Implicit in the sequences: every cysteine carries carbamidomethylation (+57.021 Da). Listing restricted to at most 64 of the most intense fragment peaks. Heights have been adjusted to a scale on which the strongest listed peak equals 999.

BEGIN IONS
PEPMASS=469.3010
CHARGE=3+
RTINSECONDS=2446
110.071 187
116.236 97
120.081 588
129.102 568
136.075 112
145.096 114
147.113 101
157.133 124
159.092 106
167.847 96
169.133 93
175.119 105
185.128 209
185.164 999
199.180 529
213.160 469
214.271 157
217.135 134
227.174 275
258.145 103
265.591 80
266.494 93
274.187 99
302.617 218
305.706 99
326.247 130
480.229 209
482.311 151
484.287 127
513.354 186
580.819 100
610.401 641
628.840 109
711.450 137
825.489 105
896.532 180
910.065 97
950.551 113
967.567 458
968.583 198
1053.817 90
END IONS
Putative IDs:
  LVIIAANTPPLRK: very strong
Molecular formula: C65H116N18O16; Monoisotopic mass: 1404.8817 Da; From protein: Ribosomal protein eL8/eL30/eS12/Gadd45 domain-containing protein (ASPBRDRAFT_186548, A0A1L9U6N6); Residues: 43-55; Taxon: Aspergillus brasiliensis; Residues whose order the peaks leave open: L1-V2, P10-R12
Fragment ions: y1-H2O at 129.102 | y1 at 147.113 | int IA-CO at 157.133 | int IA at 185.128 | a2 at 185.164 | int II-CO at 199.180 | b2 at 213.160 | int II at 227.174 | y5^2+ at 305.706 | b3 at 326.247 | y9^2+ at 484.287 | y4 at 513.354 | y5 at 610.401 | y6 at 711.450 | y7 at 825.489 | y8 at 896.532 | y9-NH3 at 950.551 | y9 at 967.567

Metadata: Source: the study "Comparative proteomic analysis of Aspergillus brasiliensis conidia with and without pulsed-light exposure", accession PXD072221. The specimen is from Aspergillus brasiliensis CBS 101740. Shotgun proteomics compared Aspergillus brasiliensis conidia exposed to a high-fluence pulsed-light treatment (xenon lamp) with untreated conidia, to assess molecular alterations such as oxidative damage. Four biological replicates per condition, label-free. Cleavage enzyme: trypsin. These spectra were measured on Q Exactive HF.